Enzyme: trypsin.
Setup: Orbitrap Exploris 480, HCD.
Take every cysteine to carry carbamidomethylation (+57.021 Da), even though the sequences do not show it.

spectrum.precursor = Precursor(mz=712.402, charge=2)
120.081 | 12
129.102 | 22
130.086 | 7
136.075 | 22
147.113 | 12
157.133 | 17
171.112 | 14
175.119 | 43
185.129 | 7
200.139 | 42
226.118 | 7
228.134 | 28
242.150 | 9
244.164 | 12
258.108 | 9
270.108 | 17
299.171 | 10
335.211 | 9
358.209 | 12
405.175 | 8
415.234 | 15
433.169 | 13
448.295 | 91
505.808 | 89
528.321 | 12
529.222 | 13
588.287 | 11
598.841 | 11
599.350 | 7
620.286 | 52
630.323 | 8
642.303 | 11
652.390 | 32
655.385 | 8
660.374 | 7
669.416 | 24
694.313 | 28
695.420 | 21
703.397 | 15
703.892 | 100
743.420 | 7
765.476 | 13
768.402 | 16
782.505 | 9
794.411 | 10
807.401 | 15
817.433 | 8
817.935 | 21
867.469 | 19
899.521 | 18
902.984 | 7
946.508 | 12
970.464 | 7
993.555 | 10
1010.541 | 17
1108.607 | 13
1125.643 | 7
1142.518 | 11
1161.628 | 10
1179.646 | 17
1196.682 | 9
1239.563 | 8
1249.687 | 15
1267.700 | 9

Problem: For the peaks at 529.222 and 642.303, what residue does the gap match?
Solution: Delta = 113.081; match: leucine or isoleucine (L/I) (residue mass 113.084).

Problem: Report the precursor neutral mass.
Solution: By the relation M = (m/z − 1.00728) × 2, M is 1422.789 Da.

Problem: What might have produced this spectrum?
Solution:
1) NLADDILPQLRR (99%)

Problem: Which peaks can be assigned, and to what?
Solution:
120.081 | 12 ?
129.102 | 22 ?
130.086 | 7 ?
136.075 | 22 ?
147.113 | 12 ?
157.133 | 17 ?
171.112 | 14 ?
175.119 | 43 y1
185.129 | 7 ?
200.139 | 42 a2
226.118 | 7 int(PQ)
228.134 | 28 b2
242.150 | 9 int(QL)
244.164 | 12 ?
258.108 | 9 ?
270.108 | 17 ?
299.171 | 10 b3
335.211 | 9 ?
358.209 | 12 ?
405.175 | 8 ?
415.234 | 15 ?
433.169 | 13 ?
448.295 | 91 y7++
505.808 | 89 y8++
528.321 | 12 ?
529.222 | 13 b5
588.287 | 11 ?
598.841 | 11 y10++
599.350 | 7 ?
620.286 | 52 ?
630.323 | 8 ?
642.303 | 11 b6
652.390 | 32 y5-NH3
655.385 | 8 y11++
660.374 | 7 ?
669.416 | 24 y5
694.313 | 28 ?
695.420 | 21 ?
703.397 | 15 p-H2O++
703.892 | 100 p-NH3++
743.420 | 7 ?
765.476 | 13 y6-NH3
768.402 | 16 ?
782.505 | 9 y6
794.411 | 10 ?
807.401 | 15 ?
817.433 | 8 ?
817.935 | 21 ?
867.469 | 19 ?
899.521 | 18 ?
902.984 | 7 ?
946.508 | 12 ?
970.464 | 7 ?
993.555 | 10 ?
1010.541 | 17 ?
1108.607 | 13 y9-NH3
1125.643 | 7 y9
1142.518 | 11 ?
1161.628 | 10 ?
1179.646 | 17 y10-NH3
1196.682 | 9 y10
1239.563 | 8 ?
1249.687 | 15 b11
1267.700 | 9 ?
Likely interfering peptide: ALPGDYIATM[Oxidation]EAR (2+), giving 185.129 b2; 807.401 y7; 970.464 y8; 1142.518 y10; 1239.563 y11